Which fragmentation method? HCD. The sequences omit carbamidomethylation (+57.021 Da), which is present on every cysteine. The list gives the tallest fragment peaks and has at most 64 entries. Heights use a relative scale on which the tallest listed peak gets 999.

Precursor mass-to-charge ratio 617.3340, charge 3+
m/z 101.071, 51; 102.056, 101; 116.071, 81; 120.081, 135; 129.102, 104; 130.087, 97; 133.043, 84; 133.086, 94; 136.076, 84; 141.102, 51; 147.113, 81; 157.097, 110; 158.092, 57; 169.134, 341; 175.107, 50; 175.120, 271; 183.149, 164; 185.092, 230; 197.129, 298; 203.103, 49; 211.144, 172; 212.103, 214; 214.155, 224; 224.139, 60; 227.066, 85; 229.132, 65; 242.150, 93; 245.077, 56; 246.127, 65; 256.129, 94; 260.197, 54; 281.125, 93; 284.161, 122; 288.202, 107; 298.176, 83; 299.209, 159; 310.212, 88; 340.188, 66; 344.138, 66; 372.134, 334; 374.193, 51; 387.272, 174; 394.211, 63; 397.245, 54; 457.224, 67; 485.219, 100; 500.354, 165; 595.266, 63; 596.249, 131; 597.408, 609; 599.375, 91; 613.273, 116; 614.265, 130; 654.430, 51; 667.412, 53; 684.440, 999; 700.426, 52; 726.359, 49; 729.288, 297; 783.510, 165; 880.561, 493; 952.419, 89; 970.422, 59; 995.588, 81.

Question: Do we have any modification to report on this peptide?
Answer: The answer is no.

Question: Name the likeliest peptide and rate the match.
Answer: QLPNCIEDPVSPIVLR
Certainty: confident

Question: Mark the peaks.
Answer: 101.071 = a1 | 102.056 = immonium E | 133.043 = immonium C(cam) | 157.097 = int. SP-CO | 158.092 = y1-NH3 | 169.134 = int. PV-CO | 175.120 = y1 | 183.149 = int. LP-CO | 185.092 = int. SP | 197.129 = int. PV | 211.144 = int. LP | 212.103 = int. PN | 214.155 = a2 | 224.139 = b2-H2O | 227.066 = int. ED-H2O | 242.150 = b2 | 245.077 = int. ED | 284.161 = int. PVS | 288.202 = y2 | 298.176 = int. SPI | 299.209 = y5++ | 310.212 = int. PIV | 372.134 = int. PNC | 387.272 = y3 | 397.245 = int. VSPI | 485.219 = int. LPNC | 500.354 = y4 | 595.266 = b5-H2O | 596.249 = b5-NH3 | 597.408 = y5 | 613.273 = b5 | 614.265 = int. PNCIE | 667.412 = y6-NH3 | 684.440 = y6 | 726.359 = b6 | 729.288 = int. PNCIED | 783.510 = y7 | 880.561 = y8 | 952.419 = b8-H2O | 970.422 = b8 | 995.588 = y9